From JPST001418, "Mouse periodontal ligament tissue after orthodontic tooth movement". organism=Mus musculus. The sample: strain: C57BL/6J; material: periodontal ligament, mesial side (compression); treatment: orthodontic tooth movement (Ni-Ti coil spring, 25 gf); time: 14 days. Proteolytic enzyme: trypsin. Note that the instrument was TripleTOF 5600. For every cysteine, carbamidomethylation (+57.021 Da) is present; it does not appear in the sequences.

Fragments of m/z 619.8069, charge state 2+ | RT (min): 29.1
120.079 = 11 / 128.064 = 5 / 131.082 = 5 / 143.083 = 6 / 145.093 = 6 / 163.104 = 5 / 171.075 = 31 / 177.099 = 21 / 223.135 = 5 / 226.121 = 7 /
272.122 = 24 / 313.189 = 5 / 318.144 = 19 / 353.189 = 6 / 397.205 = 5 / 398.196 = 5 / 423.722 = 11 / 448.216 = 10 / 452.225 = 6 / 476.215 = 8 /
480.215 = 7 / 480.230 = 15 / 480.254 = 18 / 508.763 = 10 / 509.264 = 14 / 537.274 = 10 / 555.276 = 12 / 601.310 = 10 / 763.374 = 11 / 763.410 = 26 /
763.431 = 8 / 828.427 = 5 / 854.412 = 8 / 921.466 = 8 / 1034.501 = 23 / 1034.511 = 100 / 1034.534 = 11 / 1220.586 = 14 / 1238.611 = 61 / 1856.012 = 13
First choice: M[Oxidation]GLGNGRRSM[Oxidation]K (prob. 0.90)
Mods: oxidation on M1 and oxidation on M10
Molecular formula: C47H87N19O16S2
Theoretical neutral mass: 1237.6020 Da
Matched intensity: 24%
Bond coverage: 3 of 10
From protein: Golgi membrane protein 1 (Golm1, Q91XA2)
Residues: 2-12
Organism: Mus musculus
Measured neutral mass: 1237.599 Da
Order not shown by the fragments: M1-G2, G4-R7, R8-K11
Identified fragments: {"537.274": "y4", "921.466": "y8", "1034.534": "y9", "318.144": "b3", "423.722": "y7-H2O²⁺", "452.225": "y8-H2O²⁺", "509.264": "y9-NH3²⁺", "1238.611": "prec"}